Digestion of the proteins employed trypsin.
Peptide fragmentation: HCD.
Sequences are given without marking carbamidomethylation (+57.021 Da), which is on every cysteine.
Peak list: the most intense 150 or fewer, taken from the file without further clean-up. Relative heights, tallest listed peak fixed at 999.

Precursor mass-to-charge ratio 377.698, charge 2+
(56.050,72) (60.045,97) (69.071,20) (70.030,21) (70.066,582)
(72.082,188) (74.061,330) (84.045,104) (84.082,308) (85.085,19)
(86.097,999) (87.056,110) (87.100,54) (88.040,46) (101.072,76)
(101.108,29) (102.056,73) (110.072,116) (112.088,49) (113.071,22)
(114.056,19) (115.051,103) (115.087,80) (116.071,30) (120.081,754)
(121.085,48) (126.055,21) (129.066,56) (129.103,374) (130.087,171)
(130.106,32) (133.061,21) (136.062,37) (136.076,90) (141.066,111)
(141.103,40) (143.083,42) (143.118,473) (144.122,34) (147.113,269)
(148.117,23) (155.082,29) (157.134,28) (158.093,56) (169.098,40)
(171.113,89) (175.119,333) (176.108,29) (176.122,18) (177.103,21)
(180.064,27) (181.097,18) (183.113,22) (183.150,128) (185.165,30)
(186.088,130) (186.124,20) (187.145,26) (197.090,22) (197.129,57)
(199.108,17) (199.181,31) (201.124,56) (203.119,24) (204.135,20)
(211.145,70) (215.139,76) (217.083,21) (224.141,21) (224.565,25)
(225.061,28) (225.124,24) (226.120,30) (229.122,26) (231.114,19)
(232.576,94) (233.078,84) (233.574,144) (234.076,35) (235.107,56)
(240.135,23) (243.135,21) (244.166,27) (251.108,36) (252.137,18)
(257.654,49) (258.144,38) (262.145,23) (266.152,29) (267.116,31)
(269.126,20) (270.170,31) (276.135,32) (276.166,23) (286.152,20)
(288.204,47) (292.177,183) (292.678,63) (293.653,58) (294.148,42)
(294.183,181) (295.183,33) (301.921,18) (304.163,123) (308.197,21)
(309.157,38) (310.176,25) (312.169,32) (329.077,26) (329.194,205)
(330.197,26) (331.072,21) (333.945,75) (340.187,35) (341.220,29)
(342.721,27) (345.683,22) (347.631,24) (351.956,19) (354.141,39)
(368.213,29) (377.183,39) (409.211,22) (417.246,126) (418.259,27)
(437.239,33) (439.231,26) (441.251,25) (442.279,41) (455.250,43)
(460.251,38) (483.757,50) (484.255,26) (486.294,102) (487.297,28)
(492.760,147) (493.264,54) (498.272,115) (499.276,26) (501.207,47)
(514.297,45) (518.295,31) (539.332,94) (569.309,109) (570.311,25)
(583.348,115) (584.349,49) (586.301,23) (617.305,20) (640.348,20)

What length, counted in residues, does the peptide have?
The peptide has 8 residues.

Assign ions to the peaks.
y1 at 147.11, y2 at 294.18, y3 at 441.25, y4 at 498.27, y5 at 569.31, y6 at 640.35, b2 at 115.05, b3 at 186.09, y1-18 at 129.10, y1-17 at 130.09, a2 at 87.06, a3 at 158.09, int(AGF) at 276.14, imm. K-17 at 84.08, imm. K at 101.11, imm. F at 120.08, imm. K-17 iso1 at 85.09, imm. F iso1 at 121.09, y1-18 iso1 at 130.11, y1 iso1 at 148.12, y2 iso1 at 295.18, y4 iso1 at 499.28, y5 iso1 at 570.31

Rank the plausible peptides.
GGAAGFFK
Estimated confidence: 99%